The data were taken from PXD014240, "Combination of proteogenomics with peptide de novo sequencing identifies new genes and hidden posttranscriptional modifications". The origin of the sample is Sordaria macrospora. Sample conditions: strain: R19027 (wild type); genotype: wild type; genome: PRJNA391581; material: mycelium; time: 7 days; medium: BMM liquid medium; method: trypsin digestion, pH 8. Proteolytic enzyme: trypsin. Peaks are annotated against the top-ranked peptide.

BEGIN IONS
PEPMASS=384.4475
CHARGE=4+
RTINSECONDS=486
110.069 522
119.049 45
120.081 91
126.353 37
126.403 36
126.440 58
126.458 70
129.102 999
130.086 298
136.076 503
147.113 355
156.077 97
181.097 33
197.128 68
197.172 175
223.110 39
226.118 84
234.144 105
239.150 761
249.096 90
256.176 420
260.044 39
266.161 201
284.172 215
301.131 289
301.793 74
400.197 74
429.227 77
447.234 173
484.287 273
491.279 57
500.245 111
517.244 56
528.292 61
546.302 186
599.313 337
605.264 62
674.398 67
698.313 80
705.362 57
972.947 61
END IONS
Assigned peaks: 129.102: y1-H2O | 239.150: b2-NH3 | 110.069: imm(H) | 136.076: imm(Y) | 256.176: b2 | 147.113: y1 | 599.313: b5 | 130.086: y1-NH3 | 301.131: internal YH | 484.287: b4 | 284.172: y2 | 266.161: y2-H2O | 546.302: y4 | 447.234: y3 | 500.245: internal RLDD | 120.081: b2-NH3²⁺ | 429.227: y3-H2O | 400.197: internal VYH | 674.398: y5 | 528.292: y4-H2O | 517.244: y8-H2O²⁺
Assignment: VRLDDM(+15.99)DKVYHK
Estimated confidence: 99%
Other contenders: none in contention
Molecular formula: C66H107N19O21S | Precursor mass error: -0.0 ppm | Intensity explained: 82% | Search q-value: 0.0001 | From protein: Alcohol dehydrogenase-like N-terminal domain-containing protein (SMACR_05859, A0A8S8ZFX1) | Protein positions: 411-422 | Species: Sordaria macrospora